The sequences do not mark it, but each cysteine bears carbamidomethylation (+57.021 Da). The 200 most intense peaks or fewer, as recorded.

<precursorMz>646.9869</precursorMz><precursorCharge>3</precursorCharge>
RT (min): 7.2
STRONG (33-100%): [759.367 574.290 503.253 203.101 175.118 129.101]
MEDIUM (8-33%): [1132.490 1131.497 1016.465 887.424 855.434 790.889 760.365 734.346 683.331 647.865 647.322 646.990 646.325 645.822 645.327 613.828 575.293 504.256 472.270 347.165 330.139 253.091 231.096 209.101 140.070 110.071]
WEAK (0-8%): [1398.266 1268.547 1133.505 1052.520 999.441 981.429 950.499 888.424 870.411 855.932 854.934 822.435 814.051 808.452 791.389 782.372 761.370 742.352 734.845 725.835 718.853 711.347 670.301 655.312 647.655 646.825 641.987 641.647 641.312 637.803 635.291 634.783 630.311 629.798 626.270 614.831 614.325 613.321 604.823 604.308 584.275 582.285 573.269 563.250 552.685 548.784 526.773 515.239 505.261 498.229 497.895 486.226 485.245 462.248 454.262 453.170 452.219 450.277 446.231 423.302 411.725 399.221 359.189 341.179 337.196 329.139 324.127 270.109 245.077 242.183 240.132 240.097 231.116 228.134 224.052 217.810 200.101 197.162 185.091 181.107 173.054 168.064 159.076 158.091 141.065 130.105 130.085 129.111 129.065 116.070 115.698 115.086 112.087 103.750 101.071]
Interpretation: TEKLKAHDEQNAAGVGDR
Match confidence: 99%
PTMs: none; Elemental formula: C79H131N27O30; Theoretical neutral mass: 1937.9555 Da; Precursor error: -8.6 ppm; Bonds covered: 15 of 17; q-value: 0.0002; Protein: Small ribosomal subunit protein uS17 (rpsQ, Q9L0D1); Neutral mass: 1937.939 Da
Fragment annotation: immonium Q 101.071; immonium H 110.071; immonium R-NH3 112.087; int(AG) 129.065; immonium R 129.111; y1-NH3 158.091; int(GD) 173.054; y1 175.118; int(AH-CO) 181.107; int(AAG) 200.101; a2 203.101; int(AH) 209.101; int(AGV) 228.134; b2 231.096; int(KL) 242.183; int(DE) 245.077; int(HD) 253.091; int(AHD) 324.127; y3-NH3 330.139; int(KAH) 337.196; b3-H2O 341.179; y3 347.165; b3 359.189; y4 446.231; int(LKAH) 450.277; int(KAHD) 452.219; int(AHDE) 453.170; b4-H2O 454.262; b8++ 462.248; b4 472.270; y5-H2O 485.245; y5-NH3 486.226; y5 503.253; y5 13C 504.256; y5 13C2 505.261; b9++ 526.773; y6 574.290; y6 13C 575.293; b10-NH3++ 582.285; y12-NH3++ 626.270; y12++ 634.783; precursor-NH3+++ 641.312; precursor-NH3+++ 13C 641.647; precursor-NH3+++ 13C2 641.987; y7 645.327; y7 13C 646.325; precursor+++ 646.990; precursor+++ 13C 647.322; precursor+++ 13C2 647.655; y13++ 670.301; b12++ 683.331; b13++ 718.853; y14-NH3++ 725.835; y14++ 734.346; y14++ 13C 734.845; y8-NH3 742.352; y8 759.367; y8 13C 760.365; y8 13C2 761.370; y15-NH3++ 782.372; y15++ 790.889; y15++ 13C 791.389; b7 808.452; y16++ 854.934; y9-NH3 870.411; y9 887.424; y9 13C 888.424; y10-NH3 999.441; y10 1016.465; b9 1052.520; y11 1131.497; y12 1268.547

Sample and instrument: organism=Streptomyces coelicolor A3(2). Experimental condition: strain: A3(2); material: 70S ribosome fraction; genotype: wild type; treatment: untreated. Protein digestion was performed with trypsin. Measured on Q Exactive (HCD).